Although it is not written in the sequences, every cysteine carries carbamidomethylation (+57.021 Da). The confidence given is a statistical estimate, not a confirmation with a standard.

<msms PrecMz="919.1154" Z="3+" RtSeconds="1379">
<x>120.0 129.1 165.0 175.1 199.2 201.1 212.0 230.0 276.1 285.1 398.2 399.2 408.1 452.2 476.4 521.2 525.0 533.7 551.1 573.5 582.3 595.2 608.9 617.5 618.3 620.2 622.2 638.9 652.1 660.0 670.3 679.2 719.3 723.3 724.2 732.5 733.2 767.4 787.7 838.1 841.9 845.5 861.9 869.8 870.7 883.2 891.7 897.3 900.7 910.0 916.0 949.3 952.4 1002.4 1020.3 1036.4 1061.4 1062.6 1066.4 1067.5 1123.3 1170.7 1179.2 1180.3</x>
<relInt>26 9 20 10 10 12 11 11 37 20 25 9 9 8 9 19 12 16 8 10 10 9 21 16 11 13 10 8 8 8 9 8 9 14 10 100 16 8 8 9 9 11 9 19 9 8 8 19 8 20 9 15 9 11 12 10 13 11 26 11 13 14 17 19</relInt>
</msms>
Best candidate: SVHGVAATTQNPAIIDCADDVVTSSAR
Est. probability: 0.99
PTMs: only the fixed ones; Calculated mass: 2754.3243 Da; Precursor error: +0.0 ppm; Backbone bonds with an ion: 13 of 26; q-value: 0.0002; Precursor neutral mass: 2754.324 Da; Order not fixed by the main ion series: S1-A6, T9-Q10, A13-D16, T23-A26
Peaks accounted for: 175.1 is y1, 521.2 is y5, 620.2 is y6, 719.3 is y7, 949.3 is y9, 1020.3 is y10, 1180.3 is y11, 845.5 is y16(2+), 551.1 is b6, 276.1 is b6(2+), 622.2 is b7, 723.3 is b8, 952.4 is b10, 1066.4 is b11, 533.7 is b11(2+), 582.3 is b12(2+), 1002.4 is y10-H2O, 608.9 is b13-H2O(2+)

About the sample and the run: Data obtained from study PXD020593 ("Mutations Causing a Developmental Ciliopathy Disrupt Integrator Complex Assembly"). Organisms in this study: Drosophila melanogaster and Homo sapiens. The proteins underwent trypsin digestion. What were the spectra measured on? Orbitrap Fusion. Fragments were measured at unit resolution, so match them within 0.5 m/z.